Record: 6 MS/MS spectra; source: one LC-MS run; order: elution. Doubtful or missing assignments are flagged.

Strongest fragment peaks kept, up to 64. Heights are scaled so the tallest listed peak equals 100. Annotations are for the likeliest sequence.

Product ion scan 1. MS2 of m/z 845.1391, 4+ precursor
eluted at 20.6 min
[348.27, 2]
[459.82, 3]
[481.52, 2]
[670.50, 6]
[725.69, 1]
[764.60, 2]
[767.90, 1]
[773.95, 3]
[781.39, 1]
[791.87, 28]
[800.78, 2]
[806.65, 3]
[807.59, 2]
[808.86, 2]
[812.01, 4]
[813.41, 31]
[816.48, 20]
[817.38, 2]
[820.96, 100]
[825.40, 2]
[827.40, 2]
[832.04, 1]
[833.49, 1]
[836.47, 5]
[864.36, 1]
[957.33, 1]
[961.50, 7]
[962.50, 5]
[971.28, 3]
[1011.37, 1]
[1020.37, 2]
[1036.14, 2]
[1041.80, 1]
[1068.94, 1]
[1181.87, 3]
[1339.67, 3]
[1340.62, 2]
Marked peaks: none
Proposed sequence: no confident match

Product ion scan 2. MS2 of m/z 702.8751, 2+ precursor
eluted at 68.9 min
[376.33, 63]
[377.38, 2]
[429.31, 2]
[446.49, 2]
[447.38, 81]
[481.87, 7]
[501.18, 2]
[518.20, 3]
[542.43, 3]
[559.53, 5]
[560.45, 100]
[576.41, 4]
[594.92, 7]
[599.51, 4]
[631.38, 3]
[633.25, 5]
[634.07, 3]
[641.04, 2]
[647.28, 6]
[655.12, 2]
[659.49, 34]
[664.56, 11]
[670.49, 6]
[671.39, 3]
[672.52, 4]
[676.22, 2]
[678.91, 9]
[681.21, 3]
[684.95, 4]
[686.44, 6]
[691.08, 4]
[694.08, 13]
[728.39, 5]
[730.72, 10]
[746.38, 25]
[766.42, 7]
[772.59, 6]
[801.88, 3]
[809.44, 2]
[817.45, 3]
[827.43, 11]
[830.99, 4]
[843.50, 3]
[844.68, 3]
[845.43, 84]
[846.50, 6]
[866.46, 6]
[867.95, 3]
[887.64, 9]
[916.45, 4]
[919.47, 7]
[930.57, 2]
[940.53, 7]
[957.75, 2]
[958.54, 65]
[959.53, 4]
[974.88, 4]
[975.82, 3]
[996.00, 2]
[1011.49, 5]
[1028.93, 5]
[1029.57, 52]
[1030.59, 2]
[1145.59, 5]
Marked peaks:
376.33  y1
447.38  y2
560.45  y3
659.49  y4
772.59  y5
887.64  y6
518.20  b5
633.25  b6
746.38  b7
845.43  b8
1029.57  b10
542.43  y3-H2O
728.39  b7-H2O
827.43  b8-H2O
940.53  b9-H2O
1011.49  b10-H2O
817.45  a8
958.54  b9 or y7
694.08  parent-H2O++
377.38  y1 M+1
846.50  b8 M+1
1030.59  b10 M+1
Proposed sequence: DSDEADLVLAK[TMT6plex], firm, 99%
Modifications: a TMT 6/10/11-plex tag on K11
Intensity explained: 76%
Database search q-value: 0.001
Protein match: Chromobox protein homolog 3 (CBX3, Q13185)
Protein's organism: Homo sapiens

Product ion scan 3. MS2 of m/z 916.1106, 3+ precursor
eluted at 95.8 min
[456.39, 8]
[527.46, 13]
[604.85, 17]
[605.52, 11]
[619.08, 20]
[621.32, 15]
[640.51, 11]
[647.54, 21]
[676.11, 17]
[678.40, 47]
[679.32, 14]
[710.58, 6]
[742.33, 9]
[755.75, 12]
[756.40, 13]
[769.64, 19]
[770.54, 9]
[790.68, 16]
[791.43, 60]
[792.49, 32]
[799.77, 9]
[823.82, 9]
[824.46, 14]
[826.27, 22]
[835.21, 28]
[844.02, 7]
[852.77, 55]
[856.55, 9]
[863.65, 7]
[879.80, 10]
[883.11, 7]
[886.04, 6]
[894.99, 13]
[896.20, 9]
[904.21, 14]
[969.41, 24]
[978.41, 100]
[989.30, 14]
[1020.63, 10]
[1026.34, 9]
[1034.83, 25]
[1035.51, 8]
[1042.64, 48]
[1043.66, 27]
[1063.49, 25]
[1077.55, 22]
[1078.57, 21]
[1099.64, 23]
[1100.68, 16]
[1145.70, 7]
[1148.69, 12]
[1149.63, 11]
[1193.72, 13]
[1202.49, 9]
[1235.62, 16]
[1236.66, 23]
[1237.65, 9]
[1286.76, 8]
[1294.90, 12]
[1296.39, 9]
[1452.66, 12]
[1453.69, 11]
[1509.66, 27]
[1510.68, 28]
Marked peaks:
621.32  y5
678.40  y6
791.43  y7
1020.63  y9
1077.55  y10
1148.69  y11
1235.62  y12
1452.66  y14
1509.66  y15
823.82  y16++
852.77  y17++
1145.70  y23++
456.39  b2
527.46  b3
640.51  b4
769.64  b5
856.55  b6
1042.64  b8
1099.64  b9
1236.66  b10
619.08  b10++
647.54  b11++
676.11  b12++
835.21  b15++
863.65  b16++
978.41  b18++
1034.83  b19++
755.75  y15++ or b13++
679.32  y6 M+1
770.54  b5 M+1
792.49  y7 M+1
1043.66  b8 M+1
1100.68  b9 M+1
1149.63  y11 M+1
1237.65  b10 M+1
1453.69  y14 M+1
Proposed sequence: [TMT6plex]-ILALESADGHGGC[Carbamidomethyl]SAGNDIGPYGER isolated at M+1, firm, 98%
Modifications: a TMT 6/10/11-plex tag on the N-terminus and carbamidomethylation on C13
Intensity explained: 69%
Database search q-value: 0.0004
Protein match: SH3KBP1-binding protein 1 (SHKBP1, Q8TBC3)
Protein's organism: Homo sapiens

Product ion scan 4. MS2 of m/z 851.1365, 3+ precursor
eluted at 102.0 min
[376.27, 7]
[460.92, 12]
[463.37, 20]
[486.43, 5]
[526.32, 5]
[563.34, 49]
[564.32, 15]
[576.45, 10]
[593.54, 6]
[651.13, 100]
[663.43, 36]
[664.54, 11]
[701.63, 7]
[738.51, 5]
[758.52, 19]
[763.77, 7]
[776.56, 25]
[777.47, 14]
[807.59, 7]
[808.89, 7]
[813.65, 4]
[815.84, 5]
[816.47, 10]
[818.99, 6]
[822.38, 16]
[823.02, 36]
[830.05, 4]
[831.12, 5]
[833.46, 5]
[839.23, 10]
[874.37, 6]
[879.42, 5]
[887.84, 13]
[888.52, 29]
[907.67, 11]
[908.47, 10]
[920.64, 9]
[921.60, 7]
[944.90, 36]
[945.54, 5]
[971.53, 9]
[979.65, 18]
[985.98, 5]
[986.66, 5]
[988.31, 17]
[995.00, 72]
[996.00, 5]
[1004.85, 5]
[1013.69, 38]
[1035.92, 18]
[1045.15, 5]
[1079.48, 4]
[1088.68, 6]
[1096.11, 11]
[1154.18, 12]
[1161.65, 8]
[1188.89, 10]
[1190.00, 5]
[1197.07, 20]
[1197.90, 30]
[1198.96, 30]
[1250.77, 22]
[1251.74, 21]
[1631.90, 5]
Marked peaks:
376.27  y1
463.37  y2
576.45  y3
663.43  y4
776.56  y5
907.67  y6
1631.90  y13
816.47  y13++
995.00  y14++
1096.11  y16++
563.34  b3
920.64  b4
460.92  b4++
593.54  b7++
651.13  b8++
701.63  b9++
823.02  b11++
888.52  b12++
944.90  b13++
988.31  b14++
1045.15  b15++
1088.68  b16++
758.52  y5-H2O
807.59  y13-H2O++
879.42  b12-H2O++
979.65  b14-H2O++
564.32  b3 M+1
664.54  y4 M+1
777.47  y5 M+1
921.60  b4 M+1
Proposed sequence: [TMT6plex]-MSDK[TMT6plex]PPADTN[Deamidated]QMLSLSK[TMT6plex], tentative, 55%; [TMT6plex]-MSDK[TMT6plex]PPADTNQMLSLSK[TMT6plex] isolated at M+1, speculative, 25%; [TMT6plex]-MSDK[TMT6plex]PPADTNQ[Deamidated]MLSLSK[TMT6plex], speculative, 5%
Protein match: Histone-lysine N-methyltransferase, H3 lysine-36 specific (NSD1, Q96L73)
Protein's organism: Homo sapiens

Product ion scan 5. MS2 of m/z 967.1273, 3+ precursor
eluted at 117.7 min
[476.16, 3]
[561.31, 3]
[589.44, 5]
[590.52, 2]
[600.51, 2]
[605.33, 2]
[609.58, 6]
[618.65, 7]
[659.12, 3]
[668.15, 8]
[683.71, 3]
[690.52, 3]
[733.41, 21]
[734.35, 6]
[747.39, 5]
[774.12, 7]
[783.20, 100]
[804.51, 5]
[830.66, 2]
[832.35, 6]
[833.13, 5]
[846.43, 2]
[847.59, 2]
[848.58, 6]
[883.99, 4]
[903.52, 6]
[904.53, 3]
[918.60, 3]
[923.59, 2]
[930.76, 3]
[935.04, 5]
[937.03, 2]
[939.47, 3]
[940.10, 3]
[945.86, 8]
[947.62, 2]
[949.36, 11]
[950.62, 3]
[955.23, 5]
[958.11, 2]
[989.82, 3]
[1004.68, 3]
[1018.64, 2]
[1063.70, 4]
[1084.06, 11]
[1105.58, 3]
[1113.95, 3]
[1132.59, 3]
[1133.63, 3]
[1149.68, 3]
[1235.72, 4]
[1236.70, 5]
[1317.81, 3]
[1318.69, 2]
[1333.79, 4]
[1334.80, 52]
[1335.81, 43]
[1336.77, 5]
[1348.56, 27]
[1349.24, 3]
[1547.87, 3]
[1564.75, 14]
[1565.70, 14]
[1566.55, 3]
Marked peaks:
605.33  y5
733.41  y6
846.43  y7
903.52  y8
1004.68  y9
1105.58  y10
1564.75  y14
783.20  y14++
832.35  y15++
918.60  y17++
589.44  b3
690.52  b4
848.58  b6
1063.70  b8
1235.72  b10
1334.80  b11
668.15  b11++
830.66  b6-H2O
1317.81  b11-NH3
590.52  b3 M+1
904.53  y8 M+1
1318.69  b11-NH3 M+1
1335.81  b11 M+1
1565.70  y14 M+1
Proposed sequence: [TMT6plex]-FLVTSATNGDVPC[Carbamidomethyl]SDTTGIQEDADR isolated at M+1, good, 85%; [TMT6plex]-FLVTSATN[Deamidated]GDVPC[Carbamidomethyl]SDTTGIQEDADR, speculative, 15%
Modifications: a TMT 6/10/11-plex tag on the N-terminus and carbamidomethylation on C13
Intensity explained: 63%
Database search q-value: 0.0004
Protein match: Kinase D-interacting substrate of 220 kDa (KIDINS220, Q9ULH0)
Protein's organism: Homo sapiens

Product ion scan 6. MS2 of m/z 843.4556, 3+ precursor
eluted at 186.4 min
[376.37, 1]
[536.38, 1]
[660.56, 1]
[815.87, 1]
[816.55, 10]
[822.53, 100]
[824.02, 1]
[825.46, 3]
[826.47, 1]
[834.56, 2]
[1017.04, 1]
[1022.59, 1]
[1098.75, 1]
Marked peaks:
1022.59  b8
Proposed sequence: [TMT6plex]-VEESGYAGFIM[Oxidation]PIEVHFK[TMT6plex] isolated at M+1, tentative, 55%

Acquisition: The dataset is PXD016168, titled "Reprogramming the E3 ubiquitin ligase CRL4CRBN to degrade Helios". The origin of the sample is Homo sapiens. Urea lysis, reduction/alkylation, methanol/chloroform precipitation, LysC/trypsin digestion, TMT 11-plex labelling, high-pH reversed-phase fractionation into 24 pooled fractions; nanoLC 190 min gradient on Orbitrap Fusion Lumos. The sample: run type: fraction series; strain: Jurkat; material: cells; health: T-cell acute lymphoblastic leukemia cell line; time: 4 hours; tmt channels: vehicle (DMSO) x3, ALV1 1 µM, ALV2 1 µM; fraction: 11. The digestion used trypsin. Note that the data were acquired on Orbitrap Fusion Lumos with CID fragmentation. The fragment scans are low resolution (about ±0.5 m/z).